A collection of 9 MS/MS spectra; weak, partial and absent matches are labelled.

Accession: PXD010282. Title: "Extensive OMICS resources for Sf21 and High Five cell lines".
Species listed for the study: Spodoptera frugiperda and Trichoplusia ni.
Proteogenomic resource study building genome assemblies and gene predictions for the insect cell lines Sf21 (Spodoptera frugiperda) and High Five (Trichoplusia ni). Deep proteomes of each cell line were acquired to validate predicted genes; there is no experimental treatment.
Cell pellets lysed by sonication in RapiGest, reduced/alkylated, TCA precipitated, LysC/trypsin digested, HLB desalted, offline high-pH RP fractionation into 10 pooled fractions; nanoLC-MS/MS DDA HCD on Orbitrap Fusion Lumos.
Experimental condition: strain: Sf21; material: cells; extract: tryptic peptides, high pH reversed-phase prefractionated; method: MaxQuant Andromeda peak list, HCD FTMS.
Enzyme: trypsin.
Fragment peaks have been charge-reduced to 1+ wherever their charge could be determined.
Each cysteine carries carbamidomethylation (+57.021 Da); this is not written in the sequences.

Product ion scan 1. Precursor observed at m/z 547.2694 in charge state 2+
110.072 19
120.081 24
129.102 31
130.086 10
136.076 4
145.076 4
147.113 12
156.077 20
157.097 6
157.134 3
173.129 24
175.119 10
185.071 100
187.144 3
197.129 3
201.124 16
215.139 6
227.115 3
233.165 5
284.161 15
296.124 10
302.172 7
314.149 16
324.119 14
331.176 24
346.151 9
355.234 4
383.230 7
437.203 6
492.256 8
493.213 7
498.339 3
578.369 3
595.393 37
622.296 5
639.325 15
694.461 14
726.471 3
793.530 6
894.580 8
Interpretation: no peptide assigned

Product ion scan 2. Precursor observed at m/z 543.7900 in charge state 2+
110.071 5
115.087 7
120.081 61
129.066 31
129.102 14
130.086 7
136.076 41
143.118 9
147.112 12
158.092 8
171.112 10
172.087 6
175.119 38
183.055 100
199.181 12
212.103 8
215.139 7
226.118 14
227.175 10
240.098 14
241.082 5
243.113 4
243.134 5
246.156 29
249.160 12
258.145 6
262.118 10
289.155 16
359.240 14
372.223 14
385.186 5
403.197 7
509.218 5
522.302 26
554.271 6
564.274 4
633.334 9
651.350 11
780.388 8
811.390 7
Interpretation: no peptide assigned

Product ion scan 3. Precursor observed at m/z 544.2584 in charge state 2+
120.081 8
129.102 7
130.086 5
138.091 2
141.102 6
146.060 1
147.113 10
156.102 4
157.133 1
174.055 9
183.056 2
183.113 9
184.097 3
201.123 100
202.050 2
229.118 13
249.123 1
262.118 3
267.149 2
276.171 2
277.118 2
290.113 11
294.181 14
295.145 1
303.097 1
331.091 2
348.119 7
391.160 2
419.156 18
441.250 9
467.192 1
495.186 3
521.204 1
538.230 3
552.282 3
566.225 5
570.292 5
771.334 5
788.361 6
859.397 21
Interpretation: unknown

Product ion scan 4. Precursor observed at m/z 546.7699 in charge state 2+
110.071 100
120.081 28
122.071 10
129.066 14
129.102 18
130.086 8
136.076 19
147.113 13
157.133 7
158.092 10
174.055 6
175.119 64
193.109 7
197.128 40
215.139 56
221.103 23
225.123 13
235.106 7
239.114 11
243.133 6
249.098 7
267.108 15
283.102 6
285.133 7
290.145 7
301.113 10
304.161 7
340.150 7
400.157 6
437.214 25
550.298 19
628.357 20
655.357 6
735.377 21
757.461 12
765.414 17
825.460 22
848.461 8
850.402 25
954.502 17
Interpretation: QDAVEIFDR (confidence 0.75); alternatively something else (confidence 0.25)
What each peak is: 175.119 [y1] | 120.081 [imm F] | 437.214 [y3] | 550.298 [y4] | 158.092 [y1-NH3] | 290.145 [y2]

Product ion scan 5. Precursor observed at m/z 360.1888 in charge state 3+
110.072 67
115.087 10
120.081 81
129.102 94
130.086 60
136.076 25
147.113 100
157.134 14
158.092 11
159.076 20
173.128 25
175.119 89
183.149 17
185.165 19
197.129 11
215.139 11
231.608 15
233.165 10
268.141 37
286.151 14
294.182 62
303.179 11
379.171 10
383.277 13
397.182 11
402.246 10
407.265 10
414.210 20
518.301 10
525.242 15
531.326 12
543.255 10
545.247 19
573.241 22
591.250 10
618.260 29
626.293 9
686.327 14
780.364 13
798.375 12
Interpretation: EREQEIFK (confidence 0.95)
Calculated mass: 1077.5455 Da
Share of listed intensity explained: 50%
Bond coverage: 5 of 7
What each peak is: 147.113 [y1] | 129.102 [y1-H2O] | 120.081 [imm F] | 294.182 [y2] | 130.086 [y1-NH3] | 268.141 [b2-H2O] | 414.210 [int. REQ] | 525.242 [b4-H2O] | 286.151 [b2] | 397.182 [b3-H2O] | 407.265 [y3] | 518.301 [y4-H2O] | 543.255 [b4]

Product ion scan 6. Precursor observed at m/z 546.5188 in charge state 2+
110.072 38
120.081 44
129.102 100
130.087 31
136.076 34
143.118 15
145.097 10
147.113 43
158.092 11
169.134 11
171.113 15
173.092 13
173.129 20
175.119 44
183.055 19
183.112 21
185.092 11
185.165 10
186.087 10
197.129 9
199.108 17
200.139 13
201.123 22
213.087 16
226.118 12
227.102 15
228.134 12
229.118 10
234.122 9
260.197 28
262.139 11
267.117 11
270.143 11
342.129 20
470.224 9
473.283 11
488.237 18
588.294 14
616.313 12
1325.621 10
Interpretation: no reliable match

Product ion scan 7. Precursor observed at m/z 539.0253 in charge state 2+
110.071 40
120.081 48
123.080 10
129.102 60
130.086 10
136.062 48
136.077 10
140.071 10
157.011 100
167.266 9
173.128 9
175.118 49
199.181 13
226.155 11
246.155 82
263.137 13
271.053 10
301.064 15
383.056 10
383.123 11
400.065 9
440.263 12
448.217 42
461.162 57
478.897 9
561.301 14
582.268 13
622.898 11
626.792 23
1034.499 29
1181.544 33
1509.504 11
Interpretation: unidentified

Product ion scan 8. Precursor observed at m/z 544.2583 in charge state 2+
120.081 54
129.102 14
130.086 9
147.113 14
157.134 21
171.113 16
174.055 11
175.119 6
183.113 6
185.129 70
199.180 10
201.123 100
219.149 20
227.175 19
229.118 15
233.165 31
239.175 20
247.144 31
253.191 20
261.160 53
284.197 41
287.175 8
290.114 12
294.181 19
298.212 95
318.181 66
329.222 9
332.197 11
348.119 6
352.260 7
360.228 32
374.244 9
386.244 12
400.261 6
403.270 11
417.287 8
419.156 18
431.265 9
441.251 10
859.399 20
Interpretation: no peptide assigned

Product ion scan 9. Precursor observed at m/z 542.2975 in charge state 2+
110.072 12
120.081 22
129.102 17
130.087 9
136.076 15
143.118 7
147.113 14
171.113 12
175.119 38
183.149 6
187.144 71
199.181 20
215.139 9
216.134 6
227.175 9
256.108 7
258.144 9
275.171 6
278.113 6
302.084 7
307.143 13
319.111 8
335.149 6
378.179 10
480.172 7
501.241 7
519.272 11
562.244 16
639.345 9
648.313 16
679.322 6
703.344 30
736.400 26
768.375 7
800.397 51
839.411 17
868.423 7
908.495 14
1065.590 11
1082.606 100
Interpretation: LGLPPQSM[+15.9949]PK (confidence 0.85); alternatively something else (confidence 0.15)
Calculated mass: 1082.5794 Da
Share of listed intensity explained: 26%
Bond coverage: 4 of 9
What each peak is: 800.397 [y7] | 703.344 [y6] | 736.400 [y7-CH4SO] | 129.102 [y1-H2O] | 147.113 [y1] | 171.113 [b2] | 639.345 [y6-CH4SO] | 130.087 [y1-NH3] | 143.118 [a2]